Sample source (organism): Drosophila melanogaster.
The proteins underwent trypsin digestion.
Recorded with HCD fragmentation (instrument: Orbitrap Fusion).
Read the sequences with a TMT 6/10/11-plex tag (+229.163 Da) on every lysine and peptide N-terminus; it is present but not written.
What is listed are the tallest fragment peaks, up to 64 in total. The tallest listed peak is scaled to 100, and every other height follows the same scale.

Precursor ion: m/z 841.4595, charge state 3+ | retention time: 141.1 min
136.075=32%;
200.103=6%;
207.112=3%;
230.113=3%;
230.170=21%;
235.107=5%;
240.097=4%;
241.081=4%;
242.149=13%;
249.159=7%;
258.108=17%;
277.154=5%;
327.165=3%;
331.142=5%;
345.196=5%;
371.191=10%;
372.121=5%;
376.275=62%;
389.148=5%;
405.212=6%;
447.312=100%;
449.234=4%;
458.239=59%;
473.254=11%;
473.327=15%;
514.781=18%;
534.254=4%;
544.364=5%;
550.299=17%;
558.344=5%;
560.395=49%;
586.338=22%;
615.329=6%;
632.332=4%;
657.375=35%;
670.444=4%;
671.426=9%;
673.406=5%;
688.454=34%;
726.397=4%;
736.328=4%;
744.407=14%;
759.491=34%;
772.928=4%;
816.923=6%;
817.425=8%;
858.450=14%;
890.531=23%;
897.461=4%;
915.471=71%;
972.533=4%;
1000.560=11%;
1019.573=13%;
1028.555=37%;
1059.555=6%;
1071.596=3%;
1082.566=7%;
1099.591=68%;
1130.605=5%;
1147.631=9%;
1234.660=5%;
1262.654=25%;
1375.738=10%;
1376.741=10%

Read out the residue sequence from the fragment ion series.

Since the precursor at m/z 841.4595 has charge 3+, its neutral mass is 2521.357 Da.

y series, C-terminal end first, starting from the mass of water plus a proton (19.018):
y1 376.275: +357.257 = K(+229.16)
y2 447.312: +71.037 = A
y3 560.395: +113.083 = L/I
y4 688.454: +128.059 = Q
y5 759.491: +71.037 = A
y6 890.531: +131.040 = M
y7 1019.573: +129.042 = E
y8 1147.631: +128.058 = Q
Interval from the last y ion to the full peptide (MH+): 1374.73 = residues left unassigned

b-ion ladder, read starting at the N-terminus, from a single proton (1.007):
b1 345.196: +344.189 = D with the terminal +229.16
b2 473.254: +128.058 = Q
b3 586.338: +113.084 = L/I
b4 657.375: +71.037 = A
b5 744.407: +87.032 = S
b6 858.450: +114.043 = N
b7 915.471: +57.021 = G
b8 1028.555: +113.084 = L/I
b9 1099.591: +71.036 = A
b10 1262.654: +163.063 = Y
b11 1375.738: +113.084 = L/I

The peptide assignment is DQLASNGLAYLQEMAQLAK, for which the calculated mass is 2521.362 Da. The ladders do not distinguish L from I.

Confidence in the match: 0.99
Peak annotations:
- 447.312: y2
- 915.471: b7
- 1099.591: b9
- 376.275: y1
- 560.395: y3
- 1028.555: b8
- 657.375: b4
- 759.491: y5
- 688.454: y4
- 136.075: immonium Y
- 1262.654: b10
- 890.531: y6
- 586.338: b3
- 230.170: tag ion
- 258.108: internal QE
- 858.450: b6
- 744.407: b5
- 1019.573: y7
- 242.149: internal QL
- 473.254: b2
- 1000.560: a8
- 1376.741: b11 isotope
- 1375.738: b11
- 371.191: internal LQE
- 671.426: y4-NH3
- 1147.631: y8
- 249.159: internal YL-CO
- 1082.566: b9-NH3
- 200.103: internal AQ
- 405.212: internal YLQ
- 277.154: internal YL
- 235.107: internal AY
- 345.196: b1
- 558.344: a3
- 389.148: internal QEM
- 331.142: internal MAQ
- 1130.605: y8-NH3
- 1234.660: a10
- 670.444: y4-H2O
- 726.397: b5-H2O
- 240.097: internal QE-H2O
- 534.254: internal YLQE
- 897.461: b7-H2O
- 230.113: internal QE-CO
- 207.112: internal AY-CO
- 1071.596: a9